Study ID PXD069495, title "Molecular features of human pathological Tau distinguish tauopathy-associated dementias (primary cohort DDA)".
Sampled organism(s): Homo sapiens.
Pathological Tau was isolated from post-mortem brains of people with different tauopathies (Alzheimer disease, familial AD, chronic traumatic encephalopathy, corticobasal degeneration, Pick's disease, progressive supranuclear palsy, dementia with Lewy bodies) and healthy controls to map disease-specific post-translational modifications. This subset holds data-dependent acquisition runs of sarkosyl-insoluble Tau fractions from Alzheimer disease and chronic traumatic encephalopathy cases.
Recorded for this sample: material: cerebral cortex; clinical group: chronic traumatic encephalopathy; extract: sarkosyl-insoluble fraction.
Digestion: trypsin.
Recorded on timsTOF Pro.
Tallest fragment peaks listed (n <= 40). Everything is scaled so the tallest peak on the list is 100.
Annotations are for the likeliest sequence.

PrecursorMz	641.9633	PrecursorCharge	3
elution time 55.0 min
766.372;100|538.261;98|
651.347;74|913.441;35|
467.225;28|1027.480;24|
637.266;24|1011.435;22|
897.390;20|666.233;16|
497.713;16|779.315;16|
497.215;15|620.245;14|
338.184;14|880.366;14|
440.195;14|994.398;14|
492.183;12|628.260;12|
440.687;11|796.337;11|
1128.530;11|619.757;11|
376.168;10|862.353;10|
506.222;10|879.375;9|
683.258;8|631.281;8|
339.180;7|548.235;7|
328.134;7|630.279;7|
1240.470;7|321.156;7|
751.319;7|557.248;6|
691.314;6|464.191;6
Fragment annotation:
y(2) 338.18
y(3) 467.23
y(4) 538.26
y(5) 651.35
y(6) 766.37
y(7) 913.44
y(8) 1027.48
y(9) 1128.53
b(5) 683.26
b(6) 796.34
b(7) 897.39
b(8) 1011.44
b(8)(2+) 506.22
b(10)(2+) 637.27
y(2)-NH3 321.16
b(4)-NH3 492.18
b(5)-NH3 666.23
b(6)-NH3 779.32
b(7)-H2O 879.38
b(7)-NH3 880.37
b(7)-H2O(2+) 440.20
b(7)-NH3(2+) 440.69
b(8)-NH3 994.40
b(8)-H2O(2+) 497.22
b(8)-NH3(2+) 497.71
b(10)-H2O(2+) 628.26
Peptide: QNEHC[Propionamide]LTNFDLAEYR
How sure: high, 99%
Elemental formula: C82H122N24O28S; Error: +5.2 ppm; Bonds covered: 9 of 14; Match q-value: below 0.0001; Protein's organism: Homo sapiens; Order not shown by the fragments: Q1-C5, Y14-R15